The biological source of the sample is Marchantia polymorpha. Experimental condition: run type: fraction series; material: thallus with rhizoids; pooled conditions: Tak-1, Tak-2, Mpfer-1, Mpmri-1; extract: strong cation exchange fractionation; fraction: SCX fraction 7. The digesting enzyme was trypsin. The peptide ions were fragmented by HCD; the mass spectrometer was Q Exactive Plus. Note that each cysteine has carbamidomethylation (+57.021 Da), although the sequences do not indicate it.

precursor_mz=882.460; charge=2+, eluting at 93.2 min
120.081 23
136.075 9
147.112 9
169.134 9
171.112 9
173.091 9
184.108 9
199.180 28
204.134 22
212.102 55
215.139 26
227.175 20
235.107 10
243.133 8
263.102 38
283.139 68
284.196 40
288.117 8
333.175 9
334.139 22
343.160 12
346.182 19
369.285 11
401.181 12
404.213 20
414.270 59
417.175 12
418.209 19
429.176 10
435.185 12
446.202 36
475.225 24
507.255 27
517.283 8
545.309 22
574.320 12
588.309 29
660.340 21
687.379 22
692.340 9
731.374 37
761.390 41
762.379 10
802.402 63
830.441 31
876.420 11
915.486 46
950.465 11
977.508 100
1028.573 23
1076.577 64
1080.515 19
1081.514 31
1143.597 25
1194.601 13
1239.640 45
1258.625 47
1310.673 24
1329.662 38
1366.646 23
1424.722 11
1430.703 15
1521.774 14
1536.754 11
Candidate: ELPNAYVFVADMPGLK
Probability correct: 99%
PTMs: none; Chemical formula: C82H126N18O23S; Monoisotopic mass: 1762.8964 Da; Intensity explained: 43%; Bonds covered: 12 of 15; From protein: SHSP domain-containing protein (AXG93_2912s1160, A0A176WG75); Measured neutral mass: 1762.905 Da; Order taken from the database: E1-L2, P13-L15
Interpreted peaks: 147.112 = y1, 414.270 = y4, 545.309 = y5, 660.340 = y6, 731.374 = y7, 830.441 = y8, 977.508 = y9, 1076.577 = y10, 1239.640 = y11, 1310.673 = y12, 1424.722 = y13, 1521.774 = y14, 761.390 = y14²⁺, 243.133 = b2, 507.255 = b5-H2O, 215.139 = a2, 283.139 = internal PNA, 446.202 = internal PNAY, 692.340 = internal PNAYVF, 120.081 = F immonium, 136.075 = Y immonium
Further peaks fit a co-eluting peptide: FDATADDLIDVIEGNR, charge 2, m/z 882.42; its peaks: 263.102 = b2, 334.139 = b3, 346.182 = y3, 435.185 = b4, 475.225 = y4, 588.309 = y5, 687.379 = y6, 802.402 = y7, 915.486 = y8, 1028.573 = y9, 1143.597 = y10, 1258.625 = y11, 1329.662 = y12, 1430.703 = y13